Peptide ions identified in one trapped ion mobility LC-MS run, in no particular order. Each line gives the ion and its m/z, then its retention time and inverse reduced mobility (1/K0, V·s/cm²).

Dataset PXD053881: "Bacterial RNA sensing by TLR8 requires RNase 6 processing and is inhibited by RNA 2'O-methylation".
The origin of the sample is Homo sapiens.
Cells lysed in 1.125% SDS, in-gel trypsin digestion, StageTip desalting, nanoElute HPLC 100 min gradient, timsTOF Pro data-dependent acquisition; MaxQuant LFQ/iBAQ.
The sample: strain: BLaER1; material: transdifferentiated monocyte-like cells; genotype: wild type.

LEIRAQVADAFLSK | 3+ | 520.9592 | 62.1 min | 0.765
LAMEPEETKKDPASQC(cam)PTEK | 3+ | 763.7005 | 17.8 min | 0.921
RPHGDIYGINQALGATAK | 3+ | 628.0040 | 38.5 min | 0.857
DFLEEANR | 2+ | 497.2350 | 33.7 min | 0.849
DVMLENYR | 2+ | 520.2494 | 37.3 min | 0.869
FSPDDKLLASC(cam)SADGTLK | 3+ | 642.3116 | 51.4 min | 0.848
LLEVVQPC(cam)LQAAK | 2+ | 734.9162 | 60.3 min | 0.997
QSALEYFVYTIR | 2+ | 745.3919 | 84.1 min | 0.984
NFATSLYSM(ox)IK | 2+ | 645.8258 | 67.8 min | 0.954
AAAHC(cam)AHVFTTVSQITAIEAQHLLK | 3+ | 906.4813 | 74.2 min | 1.141
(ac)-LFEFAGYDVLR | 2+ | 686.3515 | 92.1 min | 0.955
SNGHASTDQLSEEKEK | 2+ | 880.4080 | 6.3 min | 1.118
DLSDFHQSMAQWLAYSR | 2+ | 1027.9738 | 83.3 min | 1.181
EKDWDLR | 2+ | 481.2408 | 16.4 min | 0.799
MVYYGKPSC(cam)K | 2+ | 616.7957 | 11.1 min | 0.935
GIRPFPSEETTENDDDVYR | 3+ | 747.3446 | 43.7 min | 0.890
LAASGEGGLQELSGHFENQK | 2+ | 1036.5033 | 53.2 min | 1.275
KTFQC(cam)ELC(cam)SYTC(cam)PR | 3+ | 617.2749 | 41.3 min | 0.871
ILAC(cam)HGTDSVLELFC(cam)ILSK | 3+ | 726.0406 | 90.5 min | 0.890
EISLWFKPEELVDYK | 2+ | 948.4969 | 84.2 min | 1.143
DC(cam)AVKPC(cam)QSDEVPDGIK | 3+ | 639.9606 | 31.9 min | 0.846
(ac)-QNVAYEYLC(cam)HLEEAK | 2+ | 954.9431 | 76.6 min | 1.173
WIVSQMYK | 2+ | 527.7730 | 52.1 min | 0.854
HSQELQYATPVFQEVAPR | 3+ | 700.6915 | 62.3 min | 0.897
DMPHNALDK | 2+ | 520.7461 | 11.8 min | 0.845
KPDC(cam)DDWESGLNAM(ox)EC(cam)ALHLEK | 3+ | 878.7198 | 62.3 min | 0.986
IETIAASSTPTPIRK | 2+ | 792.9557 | 30.0 min | 1.073
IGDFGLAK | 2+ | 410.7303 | 37.3 min | 0.757
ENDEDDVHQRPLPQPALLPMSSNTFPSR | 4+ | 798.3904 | 68.1 min | 1.022
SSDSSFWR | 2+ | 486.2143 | 29.5 min | 0.785
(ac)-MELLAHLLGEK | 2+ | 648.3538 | 90.9 min | 0.942
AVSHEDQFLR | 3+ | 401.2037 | 17.4 min | 0.727
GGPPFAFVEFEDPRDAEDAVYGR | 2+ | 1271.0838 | 83.5 min | 1.307
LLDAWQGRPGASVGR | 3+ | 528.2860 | 42.6 min | 0.801
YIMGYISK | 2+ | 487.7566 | 40.9 min | 0.832
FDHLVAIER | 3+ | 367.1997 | 33.9 min | 0.709
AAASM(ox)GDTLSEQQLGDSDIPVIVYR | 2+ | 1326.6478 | 75.9 min | 1.341
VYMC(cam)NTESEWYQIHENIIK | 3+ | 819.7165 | 69.4 min | 1.018
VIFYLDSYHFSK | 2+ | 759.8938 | 68.7 min | 1.034
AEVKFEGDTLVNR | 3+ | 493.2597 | 37.4 min | 0.799
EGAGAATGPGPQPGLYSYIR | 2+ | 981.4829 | 62.7 min | 1.142
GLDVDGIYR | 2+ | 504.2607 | 46.1 min | 0.833
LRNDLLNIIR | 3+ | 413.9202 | 62.8 min | 0.767
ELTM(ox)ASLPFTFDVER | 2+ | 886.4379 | 82.4 min | 1.091
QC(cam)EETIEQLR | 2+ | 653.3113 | 28.0 min | 0.953
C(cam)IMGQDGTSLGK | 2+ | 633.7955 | 28.6 min | 0.902
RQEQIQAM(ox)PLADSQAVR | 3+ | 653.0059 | 28.0 min | 0.850
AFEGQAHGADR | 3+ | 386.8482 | 6.1 min | 0.740
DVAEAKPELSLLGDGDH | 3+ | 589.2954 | 61.0 min | 0.879
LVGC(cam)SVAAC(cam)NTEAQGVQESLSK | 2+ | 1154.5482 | 49.2 min | 1.225
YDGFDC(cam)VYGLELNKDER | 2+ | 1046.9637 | 67.2 min | 1.249
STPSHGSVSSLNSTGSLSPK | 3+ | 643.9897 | 24.0 min | 0.883
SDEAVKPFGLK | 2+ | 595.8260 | 29.9 min | 0.928
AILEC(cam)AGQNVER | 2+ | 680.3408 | 28.7 min | 0.961
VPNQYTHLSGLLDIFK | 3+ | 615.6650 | 84.5 min | 0.877
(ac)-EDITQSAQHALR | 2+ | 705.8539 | 32.9 min | 1.012
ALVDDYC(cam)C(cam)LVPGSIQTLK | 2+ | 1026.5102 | 79.4 min | 1.187
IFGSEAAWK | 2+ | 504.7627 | 43.9 min | 0.819
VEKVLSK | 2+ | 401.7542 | 9.3 min | 0.743
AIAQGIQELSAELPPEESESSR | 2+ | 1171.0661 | 72.9 min | 1.267
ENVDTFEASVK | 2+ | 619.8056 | 35.0 min | 0.912
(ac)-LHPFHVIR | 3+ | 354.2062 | 36.2 min | 0.727
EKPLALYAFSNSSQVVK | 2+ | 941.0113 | 61.6 min | 1.129
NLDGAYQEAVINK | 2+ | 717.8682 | 40.5 min | 0.993
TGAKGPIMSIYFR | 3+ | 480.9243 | 72.1 min | 0.760
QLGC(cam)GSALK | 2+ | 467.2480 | 12.2 min | 0.826
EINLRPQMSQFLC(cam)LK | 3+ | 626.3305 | 76.1 min | 0.846
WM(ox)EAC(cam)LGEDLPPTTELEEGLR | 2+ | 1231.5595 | 80.9 min | 1.247